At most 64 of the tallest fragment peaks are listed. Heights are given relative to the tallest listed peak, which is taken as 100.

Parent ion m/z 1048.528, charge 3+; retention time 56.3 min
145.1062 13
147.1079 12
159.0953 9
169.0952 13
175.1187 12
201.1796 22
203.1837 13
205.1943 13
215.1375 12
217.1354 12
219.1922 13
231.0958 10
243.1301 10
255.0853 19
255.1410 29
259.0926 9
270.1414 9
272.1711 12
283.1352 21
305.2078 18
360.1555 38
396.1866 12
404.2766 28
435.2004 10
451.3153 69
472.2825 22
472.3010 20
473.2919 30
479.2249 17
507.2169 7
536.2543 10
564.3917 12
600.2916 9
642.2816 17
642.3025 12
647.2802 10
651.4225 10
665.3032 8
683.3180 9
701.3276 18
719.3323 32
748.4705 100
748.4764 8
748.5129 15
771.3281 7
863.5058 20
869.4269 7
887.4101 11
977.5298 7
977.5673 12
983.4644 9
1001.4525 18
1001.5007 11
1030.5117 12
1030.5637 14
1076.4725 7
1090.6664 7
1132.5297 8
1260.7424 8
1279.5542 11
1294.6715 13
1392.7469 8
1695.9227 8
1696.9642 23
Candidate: TSGPATGFPANPFDFSAMSGLLNDPSIK[iTRAQ8plex] - very likely, 90%
Modifications: an iTRAQ 8-plex tag on K28 | Chemical formula: C134[13C]7H215N34[15N]O44S | Calculated monoisotopic mass: 3142.5588 Da | Matched intensity: 31% | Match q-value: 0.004 | Taxon: Arachis hypogaea | Precursor neutral mass: 3142.562 Da
Explained peaks: 270.1414 = int PAT, 283.1352 = int PAN, 305.2078 = whole tag, 396.1866 = b5-H2O, 451.3153 = y1, 507.2169 = int PFDF, 564.3917 = y2, 642.2816 = int PANPFD, 651.4225 = y3, 701.3276 = b8-H2O, 719.3323 = b8, 748.4764 = y4, 863.5058 = y5, 869.4269 = b10-H2O, 887.4101 = b10, 977.5673 = y6, 983.4644 = b11-H2O, 1001.4525 = b11, 1260.7424 = y9

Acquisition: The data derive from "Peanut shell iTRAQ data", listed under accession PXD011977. The sample is from Arachis hypogaea. The sample: run type: fraction series; material: shell; extract: high-pH reversed-phase peptide fraction; itraq channels: mixed treatment conditions. The protease used was trypsin. Spectrometer: TripleTOF 5600.